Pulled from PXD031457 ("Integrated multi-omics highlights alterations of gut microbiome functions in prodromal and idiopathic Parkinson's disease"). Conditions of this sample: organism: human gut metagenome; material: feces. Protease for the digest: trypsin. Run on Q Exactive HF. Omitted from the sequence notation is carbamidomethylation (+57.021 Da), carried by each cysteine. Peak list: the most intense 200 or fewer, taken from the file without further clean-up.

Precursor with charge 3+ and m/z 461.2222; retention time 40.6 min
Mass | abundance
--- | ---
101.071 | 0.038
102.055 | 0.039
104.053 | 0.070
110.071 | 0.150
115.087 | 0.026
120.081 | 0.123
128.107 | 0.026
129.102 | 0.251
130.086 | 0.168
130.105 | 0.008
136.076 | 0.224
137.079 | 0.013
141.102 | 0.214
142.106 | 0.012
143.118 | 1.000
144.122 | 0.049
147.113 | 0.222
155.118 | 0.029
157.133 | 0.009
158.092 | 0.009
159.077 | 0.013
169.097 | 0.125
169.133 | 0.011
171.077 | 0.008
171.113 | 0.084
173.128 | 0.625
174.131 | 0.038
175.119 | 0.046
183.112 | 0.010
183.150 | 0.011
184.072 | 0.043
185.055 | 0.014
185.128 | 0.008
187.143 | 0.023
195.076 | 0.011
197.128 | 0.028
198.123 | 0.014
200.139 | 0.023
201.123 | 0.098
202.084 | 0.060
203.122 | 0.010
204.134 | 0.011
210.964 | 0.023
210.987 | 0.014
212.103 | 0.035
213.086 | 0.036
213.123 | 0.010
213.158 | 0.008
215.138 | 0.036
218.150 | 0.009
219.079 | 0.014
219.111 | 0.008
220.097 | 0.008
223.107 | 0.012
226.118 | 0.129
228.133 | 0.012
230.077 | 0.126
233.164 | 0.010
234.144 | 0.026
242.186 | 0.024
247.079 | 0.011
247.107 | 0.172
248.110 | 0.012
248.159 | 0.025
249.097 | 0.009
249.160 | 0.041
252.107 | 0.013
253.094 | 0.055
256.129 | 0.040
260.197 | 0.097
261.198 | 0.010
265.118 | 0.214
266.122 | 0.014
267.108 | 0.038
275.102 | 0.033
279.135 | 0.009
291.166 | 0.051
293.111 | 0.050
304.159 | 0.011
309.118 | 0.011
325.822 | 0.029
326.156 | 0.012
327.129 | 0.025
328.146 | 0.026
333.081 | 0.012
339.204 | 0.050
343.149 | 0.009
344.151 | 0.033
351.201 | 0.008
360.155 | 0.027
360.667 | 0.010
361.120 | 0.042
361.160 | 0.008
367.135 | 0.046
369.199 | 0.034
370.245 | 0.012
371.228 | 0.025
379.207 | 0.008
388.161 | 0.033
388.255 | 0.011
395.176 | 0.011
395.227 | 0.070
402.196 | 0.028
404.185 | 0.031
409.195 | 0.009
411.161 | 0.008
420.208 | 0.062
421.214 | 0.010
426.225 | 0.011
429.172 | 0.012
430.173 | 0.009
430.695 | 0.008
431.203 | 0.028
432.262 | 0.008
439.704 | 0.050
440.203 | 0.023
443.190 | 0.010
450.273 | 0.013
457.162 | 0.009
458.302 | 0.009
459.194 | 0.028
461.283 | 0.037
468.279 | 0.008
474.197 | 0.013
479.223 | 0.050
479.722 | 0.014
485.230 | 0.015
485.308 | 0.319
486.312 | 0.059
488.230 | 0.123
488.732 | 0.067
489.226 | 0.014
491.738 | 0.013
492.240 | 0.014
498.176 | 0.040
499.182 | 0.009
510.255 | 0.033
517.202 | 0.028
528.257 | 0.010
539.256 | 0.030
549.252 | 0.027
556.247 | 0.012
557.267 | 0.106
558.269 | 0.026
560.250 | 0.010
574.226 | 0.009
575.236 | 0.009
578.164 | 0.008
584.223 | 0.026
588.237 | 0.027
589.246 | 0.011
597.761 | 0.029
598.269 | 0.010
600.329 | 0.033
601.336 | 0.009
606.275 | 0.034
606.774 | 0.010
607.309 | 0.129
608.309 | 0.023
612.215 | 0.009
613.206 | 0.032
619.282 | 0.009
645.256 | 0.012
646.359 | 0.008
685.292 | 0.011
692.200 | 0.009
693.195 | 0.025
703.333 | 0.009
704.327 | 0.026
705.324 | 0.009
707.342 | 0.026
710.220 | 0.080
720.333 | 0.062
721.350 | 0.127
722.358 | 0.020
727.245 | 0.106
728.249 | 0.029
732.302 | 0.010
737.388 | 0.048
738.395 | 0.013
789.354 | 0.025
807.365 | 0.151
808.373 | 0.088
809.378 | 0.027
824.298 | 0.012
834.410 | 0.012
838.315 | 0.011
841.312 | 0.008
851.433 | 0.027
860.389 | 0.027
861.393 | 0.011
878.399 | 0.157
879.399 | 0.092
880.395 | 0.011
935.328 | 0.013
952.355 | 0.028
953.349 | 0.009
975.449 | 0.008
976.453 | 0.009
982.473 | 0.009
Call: GINDMNHDPQLK (0.99)
Monoisotopic mass: 1380.6456 Da
Mass error: -0.6 ppm
Intensity explained: 34%
Backbone bonds with an ion: 10 of 11
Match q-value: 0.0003
Precursor neutral mass: 1380.645 Da
Stretches of unproven order: G1-I2
Peak assignments:
147.113 → y1
260.197 → y2
388.255 → y3
485.308 → y4
600.329 → y5
737.388 → y6
369.199 → y6++
851.433 → y7
426.225 → y7++
982.473 → y8
491.738 → y8++
549.252 → y9++
606.275 → y10++
171.113 → b2
645.256 → b6
129.102 → y1-H2O
130.086 → y1-NH3
242.186 → y2-H2O
370.245 → y3-H2O
371.228 → y3-NH3
468.279 → y4-NH3
834.410 → y7-NH3
597.761 → y10-NH3++
143.118 → a2
339.204 → int. PQL
367.135 → int. NHD
474.197 → int. INDM
498.176 → int. DMNH
101.071 → Q immonium
104.053 → M immonium
110.071 → H immonium
130.105 → y1-H2O M+1
144.122 → a2 M+1
261.198 → y2 M+1
486.312 → y4 M+1
492.240 → y8++ M+1
499.182 → int. DMNH M+1
598.269 → y10-NH3++ M+1
601.336 → y5 M+1
606.774 → y10++ M+1
738.395 → y6 M+1
Likely co-fragmented peptide: EYLPASYHEGSK/3 at m/z 460.89, with y2 234.144, y3 291.166, b2 293.111, y4 420.208, y5 557.267, y6 720.333, y7 807.365, y8 878.399, y9 975.449